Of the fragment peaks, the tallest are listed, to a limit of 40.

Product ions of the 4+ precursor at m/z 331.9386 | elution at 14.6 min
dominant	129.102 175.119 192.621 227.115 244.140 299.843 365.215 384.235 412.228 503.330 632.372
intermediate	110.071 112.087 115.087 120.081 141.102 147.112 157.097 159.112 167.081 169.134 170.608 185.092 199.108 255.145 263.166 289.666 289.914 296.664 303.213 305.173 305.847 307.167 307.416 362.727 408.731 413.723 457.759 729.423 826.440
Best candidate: SRPAPSPESIKR
ID confidence: 99%
Could also be: nothing close
Mods: none; Intensity explained: 56%; Backbone bonds with an ion: 8 of 11; Observed mass: 1323.725 Da; Stretches of unproven order: S1-R2, P3-A4, S9-I10
Peak annotations:
* 112.087 = R-NH3 immonium
* 157.097 = internal-PS-CO
* 167.081 = internal-PS-H2O
* 175.119 = y1+
* 185.092 = internal-PS
* 227.115 = b2-NH3+
* 244.140 = b2+
* 255.145 = b5++
* 303.213 = y2+
* 305.173 = y8+++
* 365.215 = y6++
* 384.235 = a4+
* 408.731 = y7++
* 412.228 = b4+
* 503.330 = y4+
* 632.372 = y5+
* 729.423 = y6+

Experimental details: Sampled organism(s): Homo sapiens. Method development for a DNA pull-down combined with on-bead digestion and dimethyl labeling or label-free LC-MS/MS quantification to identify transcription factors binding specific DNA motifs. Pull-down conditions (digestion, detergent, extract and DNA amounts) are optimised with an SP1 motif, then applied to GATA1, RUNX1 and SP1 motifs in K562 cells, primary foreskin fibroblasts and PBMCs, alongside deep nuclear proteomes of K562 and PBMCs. Conditions of this sample: method: label-free. Proteins were proteolysed with trypsin. For these spectra the fragmentation method was HCD.